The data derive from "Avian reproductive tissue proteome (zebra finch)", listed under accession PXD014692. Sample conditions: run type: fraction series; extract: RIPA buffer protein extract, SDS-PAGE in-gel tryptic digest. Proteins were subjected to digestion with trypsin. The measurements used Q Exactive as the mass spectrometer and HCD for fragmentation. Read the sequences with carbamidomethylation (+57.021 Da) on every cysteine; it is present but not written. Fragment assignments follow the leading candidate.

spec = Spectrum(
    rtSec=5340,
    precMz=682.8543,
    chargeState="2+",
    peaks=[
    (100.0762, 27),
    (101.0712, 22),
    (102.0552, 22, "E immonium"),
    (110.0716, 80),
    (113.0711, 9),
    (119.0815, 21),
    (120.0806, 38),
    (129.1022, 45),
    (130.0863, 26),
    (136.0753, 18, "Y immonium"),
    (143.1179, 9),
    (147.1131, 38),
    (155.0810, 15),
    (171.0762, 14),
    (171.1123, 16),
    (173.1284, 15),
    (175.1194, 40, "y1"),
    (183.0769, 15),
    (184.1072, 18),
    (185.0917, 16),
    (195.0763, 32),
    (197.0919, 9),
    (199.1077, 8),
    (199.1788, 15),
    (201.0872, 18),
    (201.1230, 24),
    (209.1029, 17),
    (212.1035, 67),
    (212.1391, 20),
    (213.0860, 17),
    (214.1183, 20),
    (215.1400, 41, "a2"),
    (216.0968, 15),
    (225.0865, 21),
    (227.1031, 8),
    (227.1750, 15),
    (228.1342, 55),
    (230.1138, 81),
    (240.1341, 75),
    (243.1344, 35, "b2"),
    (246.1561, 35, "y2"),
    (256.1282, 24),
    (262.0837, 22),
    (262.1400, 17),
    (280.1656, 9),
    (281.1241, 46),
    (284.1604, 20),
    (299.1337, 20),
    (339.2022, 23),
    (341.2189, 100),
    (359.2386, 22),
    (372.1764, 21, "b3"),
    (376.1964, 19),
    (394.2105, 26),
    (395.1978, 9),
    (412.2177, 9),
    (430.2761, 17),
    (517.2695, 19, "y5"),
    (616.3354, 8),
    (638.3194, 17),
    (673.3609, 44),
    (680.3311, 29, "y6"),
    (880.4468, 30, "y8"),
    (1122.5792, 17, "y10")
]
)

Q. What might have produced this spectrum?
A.
- IEELSLYSSPAR, 99%

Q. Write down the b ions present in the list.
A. b2 and b3.

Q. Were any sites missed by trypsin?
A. It has none.

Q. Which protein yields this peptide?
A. MICOS complex subunit (APOO, H0ZA96), residues 37 to 48.

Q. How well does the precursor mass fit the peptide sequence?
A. We calculate m/z 682.8564, so the error is -3.1 ppm.